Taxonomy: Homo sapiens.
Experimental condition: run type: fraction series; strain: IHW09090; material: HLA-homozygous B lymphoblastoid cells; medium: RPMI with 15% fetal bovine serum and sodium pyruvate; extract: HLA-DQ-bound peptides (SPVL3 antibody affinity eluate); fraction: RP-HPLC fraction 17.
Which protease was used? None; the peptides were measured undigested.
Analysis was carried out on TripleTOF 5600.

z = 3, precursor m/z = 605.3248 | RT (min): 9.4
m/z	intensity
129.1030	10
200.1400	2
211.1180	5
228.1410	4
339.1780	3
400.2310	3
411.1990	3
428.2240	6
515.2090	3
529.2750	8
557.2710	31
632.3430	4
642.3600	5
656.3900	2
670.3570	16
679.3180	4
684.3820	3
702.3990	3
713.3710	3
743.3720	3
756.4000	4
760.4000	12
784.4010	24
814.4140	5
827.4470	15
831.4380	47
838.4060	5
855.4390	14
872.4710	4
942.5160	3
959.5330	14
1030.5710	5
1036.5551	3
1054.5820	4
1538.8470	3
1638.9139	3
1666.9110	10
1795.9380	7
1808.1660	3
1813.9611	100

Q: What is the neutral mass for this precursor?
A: 1812.953 Da [(m/z − 1.00728) × 3].

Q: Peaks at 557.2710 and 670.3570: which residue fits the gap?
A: A difference of 113.0860 is observed; it matches leucine or isoleucine (L/I), residue mass 113.0841.

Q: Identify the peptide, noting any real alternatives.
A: AREAELNAKAQRLSQE (99%)

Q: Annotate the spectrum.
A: internal-AK at 200.1400, b2-NH3 at 211.1180, b3-H2O at 339.1780, a4 at 400.2310, b4-NH3 at 411.1990, b4 at 428.2240, a5 at 529.2750, b5 at 557.2710, y5 at 632.3430, a6 at 642.3600, b6 at 670.3570, y6-NH3 at 743.3720, a7 at 756.4000, y6 at 760.4000, b7 at 784.4010, y7-NH3 at 814.4140, a8 at 827.4470, y7 at 831.4380, b8-NH3 at 838.4060, b8 at 855.4390, y8-NH3 at 942.5160, y8 at 959.5330, y9 at 1030.5710, b10-H2O at 1036.5551, b14 at 1538.8470, a15 at 1638.9139, b15 at 1666.9110, p at 1813.9611

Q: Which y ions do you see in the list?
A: y5, y6, y7, y8 and y9.